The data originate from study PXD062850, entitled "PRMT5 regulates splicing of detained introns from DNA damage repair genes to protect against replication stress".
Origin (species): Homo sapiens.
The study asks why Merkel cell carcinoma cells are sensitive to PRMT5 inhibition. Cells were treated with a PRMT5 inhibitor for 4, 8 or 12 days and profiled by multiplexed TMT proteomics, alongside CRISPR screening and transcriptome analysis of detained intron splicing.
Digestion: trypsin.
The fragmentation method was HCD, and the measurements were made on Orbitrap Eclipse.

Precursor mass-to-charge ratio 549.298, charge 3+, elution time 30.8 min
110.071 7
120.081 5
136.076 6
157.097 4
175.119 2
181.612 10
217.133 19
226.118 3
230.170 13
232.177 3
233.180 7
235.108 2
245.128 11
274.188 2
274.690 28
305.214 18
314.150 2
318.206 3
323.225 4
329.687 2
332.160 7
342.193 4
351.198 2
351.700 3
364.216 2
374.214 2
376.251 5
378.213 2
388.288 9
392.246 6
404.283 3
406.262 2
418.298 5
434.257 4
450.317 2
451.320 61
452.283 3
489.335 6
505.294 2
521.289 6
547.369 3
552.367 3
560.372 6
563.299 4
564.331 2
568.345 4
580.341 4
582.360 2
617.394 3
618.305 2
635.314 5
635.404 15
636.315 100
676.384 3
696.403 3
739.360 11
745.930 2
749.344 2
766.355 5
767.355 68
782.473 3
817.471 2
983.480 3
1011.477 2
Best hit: (+304.21)-SEDMPFSPK(+304.21)
How sure: 0.99
PTMs: a TMTpro tag on the N-terminus and a TMTpro tag on K9
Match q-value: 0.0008
Measured neutral mass: 1644.872 Da
Peak identities:
y(1) 451.320
y(2)²⁺ 274.690
y(3) 635.404
y(3)²⁺ 318.206
y(4) 782.473
y(7)²⁺ 563.299
b(1) 392.246
b(2) 521.289
b(3) 636.315
b(4) 767.355
b(6) 1011.477
y(3)-H2O 617.394
b(3)-H2O 618.305
b(4)-H2O 749.344
a(4) 739.360
a(6) 983.480
internal PF-CO 217.133
internal FS 235.108
internal PF 245.128
internal PFS-H2O 314.150
internal PFS 332.160
immonium F 120.081
whole tag 305.214